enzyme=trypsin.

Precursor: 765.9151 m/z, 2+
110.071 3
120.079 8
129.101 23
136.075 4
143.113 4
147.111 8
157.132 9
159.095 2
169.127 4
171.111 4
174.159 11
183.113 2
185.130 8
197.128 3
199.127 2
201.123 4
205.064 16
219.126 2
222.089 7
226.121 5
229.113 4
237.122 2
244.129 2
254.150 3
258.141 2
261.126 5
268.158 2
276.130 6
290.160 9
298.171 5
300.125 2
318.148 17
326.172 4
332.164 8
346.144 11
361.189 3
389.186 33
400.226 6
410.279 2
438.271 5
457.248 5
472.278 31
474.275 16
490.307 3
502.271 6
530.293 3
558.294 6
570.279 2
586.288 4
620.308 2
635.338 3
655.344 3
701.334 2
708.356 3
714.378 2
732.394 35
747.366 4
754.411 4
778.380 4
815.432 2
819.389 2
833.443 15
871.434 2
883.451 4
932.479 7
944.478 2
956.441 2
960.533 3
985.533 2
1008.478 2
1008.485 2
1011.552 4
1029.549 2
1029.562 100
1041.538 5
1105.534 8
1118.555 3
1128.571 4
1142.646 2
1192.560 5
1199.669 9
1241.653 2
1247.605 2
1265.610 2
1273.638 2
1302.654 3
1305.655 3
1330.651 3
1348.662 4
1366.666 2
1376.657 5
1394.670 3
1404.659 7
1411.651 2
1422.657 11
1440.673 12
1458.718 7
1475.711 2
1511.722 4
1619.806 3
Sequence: AIM[+15.9949]GIPVTPYPVEK
ID confidence: tentative
Also possible: AIM[+15.9949]GLPVTPYPVEK [tentative]
I/L variants: identical fragment masses.
Labelled peaks, assuming the first: 1029.56: y9, 732.39: y6, 389.19: b4, 472.28: y4, 129.10: y1-H2O, 318.15: int(IM[+15.9949]G), 474.28: a5, 205.06: int(M[+15.9949]G), 833.44: y7, 157.13: a2, 1199.67: y11, 185.13: b2, 332.16: b3, 147.11: y1, 558.29: int(PVTPY), 502.27: b5, 438.27: b5-CH4SO, 1041.54: b10-H2O, 457.25: int(PYPV), 261.13: int(IM[+15.9949]), 326.17: int(PVE), 171.11: int(GI), 1011.55: y9-H2O, 201.12: int(VT), 136.08: imm. Y, 586.29: int(PYPVE), 635.34: y5, 197.13: int(PV), 361.19: a4, 655.34: int(PVTPYP), 183.11: int(VT-H2O), 1142.65: y10, 714.38: y6-H2O, 815.43: y7-H2O
Looks chimeric with: LDGGNAFAGSVISPHYDSM[+15.9949]LVK [z=3] - 708.36: y6, 1008.49: y8, 1105.53: y9, 1305.66: y11, 1619.81: y15